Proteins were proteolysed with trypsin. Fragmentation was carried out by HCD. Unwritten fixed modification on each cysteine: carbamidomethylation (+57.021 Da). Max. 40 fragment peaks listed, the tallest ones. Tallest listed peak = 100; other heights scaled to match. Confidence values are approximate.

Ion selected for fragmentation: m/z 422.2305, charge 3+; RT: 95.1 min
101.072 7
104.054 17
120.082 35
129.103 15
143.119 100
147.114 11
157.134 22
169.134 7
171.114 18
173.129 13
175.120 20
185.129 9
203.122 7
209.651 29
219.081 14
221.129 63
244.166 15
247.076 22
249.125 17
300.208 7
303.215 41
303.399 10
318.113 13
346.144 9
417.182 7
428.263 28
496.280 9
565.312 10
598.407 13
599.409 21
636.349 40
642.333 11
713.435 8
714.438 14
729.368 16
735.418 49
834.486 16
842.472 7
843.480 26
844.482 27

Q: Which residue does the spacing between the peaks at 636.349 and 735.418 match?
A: The observed gap, 99.069, agrees with the residue mass of valine (V), 99.068.

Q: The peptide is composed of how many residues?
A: It contains 11 residues.

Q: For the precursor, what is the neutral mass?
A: 1263.670 Da, i.e. (m/z − 1.00728) × 3.

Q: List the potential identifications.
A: LADMVVAFDKR
ID confidence: confident, 99%

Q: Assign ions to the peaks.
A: imm. M = 104.054, imm. F = 120.082, a2 = 157.134, y1 = 175.120, b2 = 185.129, y2 = 303.215, int. ADM = 318.113, int. DMV = 346.144, int. ADMV = 417.182, y4 = 565.312, y5 = 636.349, y6 = 735.418, y7 = 834.486

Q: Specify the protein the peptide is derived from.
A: C-1-tetrahydrofolate synthase, cytoplasmic (pug, O96553), residues 619 to 629; it is shared, with other genes numbering 1.

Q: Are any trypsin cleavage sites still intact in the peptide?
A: 1, C-terminal to K10.